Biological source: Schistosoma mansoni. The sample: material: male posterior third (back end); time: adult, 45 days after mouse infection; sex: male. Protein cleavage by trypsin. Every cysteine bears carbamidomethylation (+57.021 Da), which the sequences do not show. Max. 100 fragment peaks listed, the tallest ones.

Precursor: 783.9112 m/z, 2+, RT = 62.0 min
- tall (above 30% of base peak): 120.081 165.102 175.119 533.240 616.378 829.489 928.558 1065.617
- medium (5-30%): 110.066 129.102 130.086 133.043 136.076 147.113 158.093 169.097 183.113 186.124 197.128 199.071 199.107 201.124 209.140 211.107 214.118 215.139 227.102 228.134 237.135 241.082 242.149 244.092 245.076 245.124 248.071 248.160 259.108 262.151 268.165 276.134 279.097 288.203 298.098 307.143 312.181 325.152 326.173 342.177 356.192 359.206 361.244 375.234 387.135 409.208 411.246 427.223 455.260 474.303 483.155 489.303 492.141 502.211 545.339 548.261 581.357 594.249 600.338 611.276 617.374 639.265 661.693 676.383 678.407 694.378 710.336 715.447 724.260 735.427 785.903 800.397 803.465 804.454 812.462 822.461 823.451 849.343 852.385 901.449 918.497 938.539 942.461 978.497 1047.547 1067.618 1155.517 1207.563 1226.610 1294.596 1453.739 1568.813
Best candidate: LNNCHVNVAAVISR
Match probability: 0.99
Modified residues: only the fixed ones; Calculated monoisotopic mass: 1565.8096 Da; Mass error: -1.1 ppm; Share of listed intensity explained: 35%; Cleavages seen: 13 of 13; Measured neutral mass: 1565.808 Da; Order taken from the database: none
Interpreted peaks: 133.043 imm C(cam), 158.093 y1-NH3, 175.119 y1, 211.107 b2-NH3, 228.134 b2, 242.149 internal-VAA, 245.124 y2-NH3, 262.151 y2, 325.152 b3-NH3, 342.177 b3, 356.192 internal-NVAA, 375.234 y3, 474.303 y4, 502.211 b4, 545.339 y5, 611.276 a5, 616.378 y6, 639.265 b5, 715.447 y7, 812.462 y8-NH3, 829.489 y8, 852.385 b7, 928.558 y9, 1065.617 y10, 1453.739 y13